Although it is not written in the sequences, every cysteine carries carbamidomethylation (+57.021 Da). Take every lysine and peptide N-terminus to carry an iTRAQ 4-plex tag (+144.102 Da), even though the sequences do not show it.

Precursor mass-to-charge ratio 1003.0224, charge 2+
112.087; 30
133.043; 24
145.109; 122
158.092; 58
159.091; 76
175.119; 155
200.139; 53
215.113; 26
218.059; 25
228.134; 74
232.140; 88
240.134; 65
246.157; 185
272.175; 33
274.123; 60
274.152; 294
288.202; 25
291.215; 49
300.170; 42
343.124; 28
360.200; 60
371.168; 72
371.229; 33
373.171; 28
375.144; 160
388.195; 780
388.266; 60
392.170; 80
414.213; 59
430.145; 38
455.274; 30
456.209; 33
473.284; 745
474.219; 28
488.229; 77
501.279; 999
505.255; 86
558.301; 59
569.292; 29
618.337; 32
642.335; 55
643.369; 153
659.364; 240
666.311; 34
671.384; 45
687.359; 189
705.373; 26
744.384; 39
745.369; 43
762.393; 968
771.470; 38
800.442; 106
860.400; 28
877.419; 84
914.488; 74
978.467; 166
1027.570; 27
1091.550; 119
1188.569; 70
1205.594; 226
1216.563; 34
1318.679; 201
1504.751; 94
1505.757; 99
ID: ENLWLNLTDGSILCGR 0.99
Mass error: +4.1 ppm
Explained intensity: 90%
Bond coverage: 15 of 15
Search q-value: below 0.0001
Species: Mus musculus
Measured neutral mass: 2004.030 Da
Residues the ladder does not order: none
Peaks accounted for:
112.087; 30 <R-NH3 immonium>
133.043; 24 <C(cam) immonium>
145.109; 122 <cleaved tag>
158.092; 58 <y1-NH3+>
159.091; 76 <W immonium>
175.119; 155 <y1+>
200.139; 53 <internal NL-CO>
215.113; 26 <y2-NH3+>
218.059; 25 <internal CG>
228.134; 74 <internal NL>
232.140; 88 <y2+>
240.134; 65 <unknown>
246.157; 185 <a1+>
272.175; 33 <internal LW-CO>
274.123; 60 <internal LC>
274.152; 294 <b1+>
288.202; 25 <unknown>
291.215; 49 <unknown>
300.170; 42 <internal LW>
343.124; 28 <unknown>
360.200; 60 <a2+>
371.168; 72 <b2-NH3+>
371.229; 33 <internal GSIL>
373.171; 28 <internal DGSI>
375.144; 160 <y3-NH3+>
388.195; 780 <b2+>
388.266; 60 <unknown>
392.170; 80 <y3+>
414.213; 59 <internal NLW>
430.145; 38 <unknown>
455.274; 30 <unknown>
456.209; 33 <unknown>
473.284; 745 <a3+>
474.219; 28 <unknown>
488.229; 77 <y4-NH3+>
501.279; 999 <b3+>
505.255; 86 <y4+>
558.301; 59 <unknown>
569.292; 29 <unknown>
618.337; 32 <y5+>
642.335; 55 <unknown>
643.369; 153 <unknown>
659.364; 240 <a4+>
666.311; 34 <unknown>
671.384; 45 <unknown>
687.359; 189 <b4+>
705.373; 26 <y6+>
744.384; 39 <y7-H2O+>
745.369; 43 <y7-NH3+>
762.393; 968 <y7+>
771.470; 38 <unknown>
800.442; 106 <b5+>
860.400; 28 <y8-NH3+>
877.419; 84 <y8+>
914.488; 74 <b6+>
978.467; 166 <y9+>
1027.570; 27 <b7+>
1091.550; 119 <y10+>
1188.569; 70 <y11-NH3+>
1205.594; 226 <y11+>
1216.563; 34 <unknown>
1318.679; 201 <y12+>
1504.751; 94 <y13+>
1505.757; 99 <y13+ M+1>

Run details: The origin of the sample is Mus musculus. Sample conditions: material: sperm; itraq mix: Cmtm4 knockout and wild type. enzyme=trypsin. The instrument used was Q Exactive.